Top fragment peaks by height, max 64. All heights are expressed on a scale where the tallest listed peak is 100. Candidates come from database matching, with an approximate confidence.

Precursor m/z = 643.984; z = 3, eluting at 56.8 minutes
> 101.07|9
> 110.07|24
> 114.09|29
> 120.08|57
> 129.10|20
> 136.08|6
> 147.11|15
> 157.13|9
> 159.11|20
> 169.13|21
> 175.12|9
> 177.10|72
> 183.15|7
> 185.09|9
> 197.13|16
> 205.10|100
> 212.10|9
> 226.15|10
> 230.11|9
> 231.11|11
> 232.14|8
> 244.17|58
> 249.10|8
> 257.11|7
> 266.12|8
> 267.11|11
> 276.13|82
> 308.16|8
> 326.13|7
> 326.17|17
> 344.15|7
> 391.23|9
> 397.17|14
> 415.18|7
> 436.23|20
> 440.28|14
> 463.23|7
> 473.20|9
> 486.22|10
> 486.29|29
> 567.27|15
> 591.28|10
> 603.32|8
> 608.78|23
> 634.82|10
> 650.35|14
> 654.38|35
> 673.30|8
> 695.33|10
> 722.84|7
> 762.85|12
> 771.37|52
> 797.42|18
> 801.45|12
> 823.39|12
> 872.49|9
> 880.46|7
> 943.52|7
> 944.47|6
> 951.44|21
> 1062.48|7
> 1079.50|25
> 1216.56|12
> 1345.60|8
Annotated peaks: y1 +R = 175.12, y2 +G = 232.14, y4 +GF = 436.23, y5 +M = 567.27, y6 +Q = 695.33, y7 +Q = 823.39, y8 +Q = 951.44, y9 +Q = 1079.50, y10 +H = 1216.56, y10²⁺ = 608.78, y11 +E = 1345.60, y11²⁺ = 673.30, y12²⁺ +V = 722.84, y13²⁺ +P = 771.37, b2 +GF = 205.10, b3 +A = 276.13, y9-NH3 = 1062.48, y13-NH3²⁺ = 762.85, a2 = 177.10, int. PV-CO = 169.13, int. PV = 197.13, int. EH-H2O = 249.10, int. HQ = 266.12, int. EH = 267.11, int. PVE-H2O = 308.16, int. PVE = 326.17, int. PVEH = 463.23, Q immonium = 101.07, H immonium = 110.07, F immonium = 120.08
Rank 1: GFALPVEHQQQQMGFGR
ID confidence: confident
Molecular formula: C85H128N26O24S
Theoretical neutral mass: 1928.9316 Da
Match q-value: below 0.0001
Neutral mass: 1928.930 Da

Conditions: Taxon: Drosophila melanogaster. Protease: trypsin. MS2 spectra: HCD, acquired on Q Exactive.